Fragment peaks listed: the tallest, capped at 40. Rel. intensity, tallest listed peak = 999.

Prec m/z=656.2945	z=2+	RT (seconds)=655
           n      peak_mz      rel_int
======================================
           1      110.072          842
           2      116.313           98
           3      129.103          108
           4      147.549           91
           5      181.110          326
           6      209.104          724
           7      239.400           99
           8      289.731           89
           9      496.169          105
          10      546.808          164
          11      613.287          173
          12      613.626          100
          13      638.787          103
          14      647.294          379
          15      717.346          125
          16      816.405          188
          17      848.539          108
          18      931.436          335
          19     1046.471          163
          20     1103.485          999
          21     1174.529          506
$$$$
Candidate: HAGN(+0.98)DVEMQPGR (secure, 98%)
Modified residues: deamidation on N4 | Elemental formula: C52H82N18O20S | Precursor mass error: +5.4 ppm | Share of listed intensity explained: 81% | Protein: Acetyl-coenzyme A synthetase (acs, A0A4P6HJB5) | Observed mass: 1310.574 Da
Fragment annotation:
| m/z | ion |
|---|---|
| 1103.485 | y10+ |
| 110.072 | imm H |
| 209.104 | b2+ |
| 1174.529 | y11+ |
| 647.294 | parent-H2O++ |
| 931.436 | y8+ |
| 181.110 | a2+ |
| 816.405 | y7+ |
| 1046.471 | y9+ |
| 717.346 | y6+ |
| 496.169 | b5+ |

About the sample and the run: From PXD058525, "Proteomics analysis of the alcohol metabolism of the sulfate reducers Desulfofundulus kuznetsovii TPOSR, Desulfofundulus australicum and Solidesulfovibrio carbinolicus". Mid-exponential cells pelleted, sonicated, reduced (DTT), urea-denatured, acrylamide-alkylated, protein aggregation capture on magnetic beads, on-bead trypsin digestion, C8 cleanup; label-free nLC-MS/MS on Orbitrap Exploris 480. Sample details: material: cells; genotype: wild type; treatment: electron donor: methanol; dose: 20 mM; medium: sulfate basal medium with cobalt and vitamin B12; time: mid-exponential phase. Protease: trypsin. Peptides were fragmented with HCD and the spectra were recorded on Orbitrap Exploris 480.